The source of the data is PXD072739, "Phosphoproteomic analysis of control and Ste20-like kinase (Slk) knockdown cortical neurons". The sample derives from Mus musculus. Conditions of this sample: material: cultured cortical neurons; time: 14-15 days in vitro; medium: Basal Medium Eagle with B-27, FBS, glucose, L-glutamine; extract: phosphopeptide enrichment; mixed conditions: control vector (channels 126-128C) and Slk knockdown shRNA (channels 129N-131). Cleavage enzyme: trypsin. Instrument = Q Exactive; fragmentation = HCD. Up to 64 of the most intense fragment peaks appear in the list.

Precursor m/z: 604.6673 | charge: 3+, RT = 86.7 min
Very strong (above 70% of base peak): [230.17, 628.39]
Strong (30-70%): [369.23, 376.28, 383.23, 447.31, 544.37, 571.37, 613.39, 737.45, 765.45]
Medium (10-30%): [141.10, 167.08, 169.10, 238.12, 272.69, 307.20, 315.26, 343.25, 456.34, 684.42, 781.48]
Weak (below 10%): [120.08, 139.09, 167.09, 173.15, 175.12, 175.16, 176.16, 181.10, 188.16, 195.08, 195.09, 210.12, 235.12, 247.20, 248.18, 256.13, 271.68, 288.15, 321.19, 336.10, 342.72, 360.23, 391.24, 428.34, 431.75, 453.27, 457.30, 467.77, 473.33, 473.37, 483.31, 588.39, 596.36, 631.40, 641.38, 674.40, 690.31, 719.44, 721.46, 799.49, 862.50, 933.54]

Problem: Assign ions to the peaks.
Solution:
mz,ion
376.28,y1
447.31,y2
544.37,y3
272.69,y3++
343.25,b1
456.34,b2
571.37,b3
628.39,b4
765.45,b5
383.23,b5++
862.50,b6
431.75,b6++
933.54,b7
613.39,y4-H3PO4
307.20,y4-H3PO4++
684.42,y5-H3PO4
342.72,y5-H3PO4++
781.48,y6-H3PO4
391.24,y6-H3PO4++
315.26,a1
428.34,a2
737.45,a5
141.10,int. PA-CO
167.09,int. GH-CO
169.10,int. PA
195.09,int. GH
235.12,int. HP
336.10,int. PAS(+79.97)
230.17,intact tag

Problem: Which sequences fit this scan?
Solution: (+229.16)-LLDGHPAPAS(+79.97)PAK(+229.16), probability 99%